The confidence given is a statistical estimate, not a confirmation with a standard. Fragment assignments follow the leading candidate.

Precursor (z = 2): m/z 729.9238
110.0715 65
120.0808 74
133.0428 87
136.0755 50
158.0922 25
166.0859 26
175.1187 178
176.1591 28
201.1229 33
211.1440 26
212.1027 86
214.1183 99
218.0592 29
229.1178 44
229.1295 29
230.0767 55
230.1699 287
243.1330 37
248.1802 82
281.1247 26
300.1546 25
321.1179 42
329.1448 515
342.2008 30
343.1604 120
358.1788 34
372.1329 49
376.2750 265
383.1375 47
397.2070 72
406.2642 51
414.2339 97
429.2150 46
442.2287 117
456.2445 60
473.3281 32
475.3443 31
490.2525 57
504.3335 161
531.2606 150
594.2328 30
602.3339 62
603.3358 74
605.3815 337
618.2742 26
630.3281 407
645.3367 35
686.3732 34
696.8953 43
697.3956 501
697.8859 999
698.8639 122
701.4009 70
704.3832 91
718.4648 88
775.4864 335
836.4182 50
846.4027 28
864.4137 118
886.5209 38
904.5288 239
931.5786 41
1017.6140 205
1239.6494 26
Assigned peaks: [(329.1448, "b3"), (605.3815, "y3"), (775.4864, "y5"), (230.1699, "intact tag"), (376.2750, "y1"), (904.5288, "y6"), (1017.6140, "y7"), (504.3335, "y2"), (343.1604, "internal NDI"), (442.2287, "b4"), (214.1183, "b2"), (414.2339, "a4"), (718.4648, "y4"), (456.2445, "internal NDIL"), (886.5209, "y6-H2O"), (342.2008, "internal DIL"), (300.1546, "internal LEG")]
Shortlist:
1) VNDILEGLTQK[TMT6plex] (confidence 0.99)
Mods: a TMT 6/10/11-plex tag on K11 | Chemical formula: C61[13C]4H112N15[15N]O21 | Mass error: +2.6 ppm | Share of listed intensity explained: 41% | Cleavages seen: 9 of 10 | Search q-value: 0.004 | Species: Oceanidesulfovibrio marinus | Observed mass: 1457.833 Da

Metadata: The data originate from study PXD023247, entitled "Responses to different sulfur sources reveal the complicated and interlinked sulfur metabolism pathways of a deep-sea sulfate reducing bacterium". This sample is of Oceanidesulfovibrio marinus origin. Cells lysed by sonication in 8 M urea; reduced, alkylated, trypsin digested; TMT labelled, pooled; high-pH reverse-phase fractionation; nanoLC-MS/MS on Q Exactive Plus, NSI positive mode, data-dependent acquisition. Experimental condition: run type: fraction series; strain: CS1; material: cells. The peptides come from proteins digested with trypsin. The instrument in this experiment was Q Exactive Plus; ions were fragmented by HCD.